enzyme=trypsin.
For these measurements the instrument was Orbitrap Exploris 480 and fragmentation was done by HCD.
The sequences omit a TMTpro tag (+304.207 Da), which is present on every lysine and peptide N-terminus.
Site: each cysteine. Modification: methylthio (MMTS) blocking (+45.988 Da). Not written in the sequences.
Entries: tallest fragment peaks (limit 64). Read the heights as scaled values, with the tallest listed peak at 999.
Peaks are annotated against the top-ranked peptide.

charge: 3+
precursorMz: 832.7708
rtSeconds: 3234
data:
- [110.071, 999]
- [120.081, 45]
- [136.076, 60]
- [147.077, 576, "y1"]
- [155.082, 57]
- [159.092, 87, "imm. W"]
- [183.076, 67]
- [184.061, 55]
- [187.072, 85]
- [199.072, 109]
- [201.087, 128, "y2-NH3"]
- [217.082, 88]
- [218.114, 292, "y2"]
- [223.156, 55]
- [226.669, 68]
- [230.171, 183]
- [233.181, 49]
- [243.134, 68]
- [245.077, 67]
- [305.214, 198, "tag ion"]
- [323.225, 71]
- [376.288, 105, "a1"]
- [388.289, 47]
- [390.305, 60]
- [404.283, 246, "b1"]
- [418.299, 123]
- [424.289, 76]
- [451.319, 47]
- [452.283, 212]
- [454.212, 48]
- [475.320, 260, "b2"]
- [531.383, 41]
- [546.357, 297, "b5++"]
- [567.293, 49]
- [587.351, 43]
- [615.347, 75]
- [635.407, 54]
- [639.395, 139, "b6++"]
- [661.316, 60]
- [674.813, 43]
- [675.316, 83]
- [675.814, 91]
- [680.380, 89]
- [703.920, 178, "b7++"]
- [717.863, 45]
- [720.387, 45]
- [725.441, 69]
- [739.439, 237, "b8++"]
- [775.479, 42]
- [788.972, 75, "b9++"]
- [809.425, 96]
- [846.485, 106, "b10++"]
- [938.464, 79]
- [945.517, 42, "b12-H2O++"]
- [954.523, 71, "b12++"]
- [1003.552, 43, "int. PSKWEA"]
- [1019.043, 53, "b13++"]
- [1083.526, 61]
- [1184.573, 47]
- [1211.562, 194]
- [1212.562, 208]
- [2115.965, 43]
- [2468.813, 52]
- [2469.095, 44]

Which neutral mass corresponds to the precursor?
The m/z less the proton mass (1.00728), all multiplied by 3, is 2495.291 Da.

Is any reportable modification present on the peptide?
None.

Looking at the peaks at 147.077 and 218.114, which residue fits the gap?
With a residue mass of 71.037, alanine (A) matches the gap of 71.037.

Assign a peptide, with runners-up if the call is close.
* VAPSKWEAVDESELEAQ - 0.99

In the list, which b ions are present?
b1, b2, b5, b6, b7, b8, b9, b10, b12 and b13.

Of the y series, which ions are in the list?
y1 and y2.

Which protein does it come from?
U2 snRNP-associated SURP motif-containing protein (U2SURP, O15042), residues 756 to 772.

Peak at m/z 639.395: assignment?
The peak at m/z 639.395 belongs to b6++, i.e. the first 6 residues (VAPSKW), charge 2+.